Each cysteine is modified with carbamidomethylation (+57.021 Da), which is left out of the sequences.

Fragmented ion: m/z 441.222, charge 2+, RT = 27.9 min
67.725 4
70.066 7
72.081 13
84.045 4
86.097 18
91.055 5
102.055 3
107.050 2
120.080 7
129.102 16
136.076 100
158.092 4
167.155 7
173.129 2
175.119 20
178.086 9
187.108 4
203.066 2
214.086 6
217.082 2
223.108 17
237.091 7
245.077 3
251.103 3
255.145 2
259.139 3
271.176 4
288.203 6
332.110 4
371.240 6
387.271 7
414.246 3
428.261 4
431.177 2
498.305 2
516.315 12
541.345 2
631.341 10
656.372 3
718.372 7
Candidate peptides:
1. YSDEVIR	0.99
Elemental formula: C38H60N10O14; Precursor neutral mass: 880.429 Da; Order not fixed by the main ion series: none
Matched peaks:
imm V: 72.08
imm E-H2O: 84.05
imm L/I: 86.10
imm E: 102.06
imm Y: 136.08
y1-NH3: 158.09
y1: 175.12
SD internal: 203.07
DE-CO internal: 217.08
a2: 223.11
DE internal: 245.08
b2: 251.10
y2-NH3: 271.18
y2: 288.20
SDE internal: 332.11
y3: 387.27
SDEV internal: 431.18
y4-H2O: 498.31
y4: 516.32
y5: 631.34
y6: 718.37

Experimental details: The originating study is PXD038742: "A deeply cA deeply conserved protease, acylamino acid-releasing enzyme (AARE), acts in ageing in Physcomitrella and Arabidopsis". The study examines the role of acylamino acid-releasing enzymes (AARE), proteases acting on oxidized proteins, in plant ageing in the moss Physcomitrella and in Arabidopsis. Proteomics here covers immunoprecipitations of Citrine-tagged PpAARE isoforms from Physcomitrella protonema to identify the tagged protein and its interaction partners, including other AARE isoforms. Protonema extracts; anti-GFP (GFP-Trap) immunoprecipitation of Citrine-tagged AARE; SDS-PAGE band excision or on-bead trypsin digestion, C18 StageTips; nanoLC-MS/MS on Orbitrap Q Exactive Plus; Mascot and MaxQuant label-free quantification. Sample details: organism: Physcomitrella patens. Peptides were generated by digestion with trypsin.